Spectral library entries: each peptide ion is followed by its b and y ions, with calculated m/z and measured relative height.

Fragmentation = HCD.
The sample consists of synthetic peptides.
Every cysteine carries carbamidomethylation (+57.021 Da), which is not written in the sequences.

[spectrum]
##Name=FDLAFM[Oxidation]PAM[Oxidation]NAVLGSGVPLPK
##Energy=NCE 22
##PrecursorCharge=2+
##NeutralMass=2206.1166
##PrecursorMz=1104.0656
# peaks
[244.166, 26] = y2
[447.224, 14] = b4
[454.302, 50] = y4
[594.292, 12] = b5
[733.905, 11] = y15²⁺
[741.328, 65] = b6
[754.446, 19] = y8
[807.423, 33] = y16²⁺
[867.530, 24] = y9
[880.957, 31] = y17²⁺
[916.476, 17] = y18²⁺
[973.018, 19] = y19²⁺
[1340.601, 12] = b12
[1466.804, 100] = y15
[1753.829, 21] = b17

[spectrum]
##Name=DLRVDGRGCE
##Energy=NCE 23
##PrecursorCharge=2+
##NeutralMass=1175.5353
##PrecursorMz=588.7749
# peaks
[148.060, 3] = y1
[229.118, 1] = b2
[308.091, 2] = y2
[406.722, 2] = b7²⁺
[474.719, 3] = y8²⁺
[484.288, 1] = b4
[531.261, 100] = y9²⁺
[578.235, 15] = y5
[599.315, 13] = b5
[693.262, 2] = y6
[792.331, 2] = y7

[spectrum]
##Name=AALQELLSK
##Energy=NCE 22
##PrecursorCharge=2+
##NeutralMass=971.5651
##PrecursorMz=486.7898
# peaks
[143.081, 23] = b2
[147.113, 4] = y1
[234.145, 15] = y2
[256.166, 17] = b3
[347.229, 8] = y3
[359.211, 4] = y6²⁺
[384.224, 5] = b4
[415.753, 100] = y7²⁺
[451.271, 11] = y8²⁺
[460.313, 7] = y4
[513.267, 3] = b5
[589.356, 23] = y5
[626.351, 4] = b6
[717.414, 37] = y6
[739.435, 3] = b7
[826.467, 1] = b8
[830.498, 28] = y7
[901.535, 4] = y8

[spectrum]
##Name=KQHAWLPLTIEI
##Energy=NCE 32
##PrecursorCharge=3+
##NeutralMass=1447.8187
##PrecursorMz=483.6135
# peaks
[132.102, 100] = y1
[257.161, 2] = b2
[261.145, 11] = y2
[326.172, 3] = b5²⁺
[382.714, 19] = b6²⁺
[394.220, 4] = b3
[431.240, 44] = b7²⁺
[465.257, 10] = b4
[487.782, 34] = b8²⁺
[538.306, 63] = b9²⁺
[594.848, 8] = b10²⁺
[651.336, 13] = b5
[659.369, 3] = b11²⁺
[764.420, 66] = b6
[861.473, 2] = b7
[974.557, 10] = b8
[1075.605, 13] = b9

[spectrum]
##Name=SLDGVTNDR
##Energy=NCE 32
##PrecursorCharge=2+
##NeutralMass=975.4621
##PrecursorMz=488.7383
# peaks
[175.119, 13] = y1
[201.123, 25] = b2
[290.146, 1] = y2
[302.656, 1] = y5²⁺
[316.150, 6] = b3
[373.172, 4] = b4
[404.189, 5] = y3
[472.240, 1] = b5
[505.237, 43] = y4
[604.305, 8] = y5
[661.326, 50] = y6
[776.353, 100] = y7
[889.437, 1] = y8

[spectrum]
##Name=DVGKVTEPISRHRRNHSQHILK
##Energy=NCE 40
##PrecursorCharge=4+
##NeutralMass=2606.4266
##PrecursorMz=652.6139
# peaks
[147.113, 100] = y1
[215.103, 35] = b2
[260.197, 79] = y2
[272.124, 5] = b3
[373.281, 10] = y3
[400.219, 6] = b4
[499.287, 16] = b5
[627.026, 14] = y15³⁺
[660.357, 8] = b12²⁺
[700.039, 11] = b18³⁺
[703.723, 28] = y17³⁺
[736.746, 61] = y18³⁺
[745.725, 20] = b19³⁺
[779.444, 9] = y19³⁺
[783.420, 9] = b20³⁺
[798.451, 31] = y20³⁺
[834.967, 10] = y13²⁺
[940.035, 23] = y15²⁺
[1055.080, 13] = y17²⁺